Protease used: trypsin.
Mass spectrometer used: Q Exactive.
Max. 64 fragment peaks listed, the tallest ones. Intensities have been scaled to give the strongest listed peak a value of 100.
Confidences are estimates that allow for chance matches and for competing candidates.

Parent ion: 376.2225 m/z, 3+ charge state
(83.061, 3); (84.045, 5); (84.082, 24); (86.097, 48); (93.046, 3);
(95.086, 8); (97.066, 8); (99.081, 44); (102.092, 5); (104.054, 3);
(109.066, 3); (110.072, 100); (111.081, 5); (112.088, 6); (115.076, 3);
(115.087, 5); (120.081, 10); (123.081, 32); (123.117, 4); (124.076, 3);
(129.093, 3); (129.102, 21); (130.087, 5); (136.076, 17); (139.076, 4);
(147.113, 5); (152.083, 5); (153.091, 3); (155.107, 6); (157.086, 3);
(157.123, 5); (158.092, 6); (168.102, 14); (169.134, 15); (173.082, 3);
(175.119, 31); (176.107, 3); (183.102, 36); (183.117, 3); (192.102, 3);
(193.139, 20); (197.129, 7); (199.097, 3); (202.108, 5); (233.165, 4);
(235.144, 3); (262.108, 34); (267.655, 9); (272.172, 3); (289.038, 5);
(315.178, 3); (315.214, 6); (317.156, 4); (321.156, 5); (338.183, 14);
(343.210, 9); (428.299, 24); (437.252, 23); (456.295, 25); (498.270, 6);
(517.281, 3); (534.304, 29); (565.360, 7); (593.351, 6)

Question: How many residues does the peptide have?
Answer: Length: 9 residues.

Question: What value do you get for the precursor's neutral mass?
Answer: Neutral mass = 3 × (m/z − 1.00728) = 1125.646 Da.

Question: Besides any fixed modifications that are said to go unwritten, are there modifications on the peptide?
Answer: The answer is no.

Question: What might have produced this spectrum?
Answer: RSVIHPVYR (0.99)

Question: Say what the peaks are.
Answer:
mz,ion
86.097,L/I immonium
110.072,H immonium
112.088,R-NH3 immonium
136.076,Y immonium
158.092,y(1)-NH3
169.134,int PV-CO
175.119,y(1)
197.129,int PV
267.655,y(4)++
315.214,a(3)
321.156,y(2)-NH3
338.183,y(2)
343.210,b(3)
428.299,a(4)
437.252,y(3)
456.295,b(4)
517.281,y(4)-NH3
534.304,y(4)
565.360,a(5)
593.351,b(5)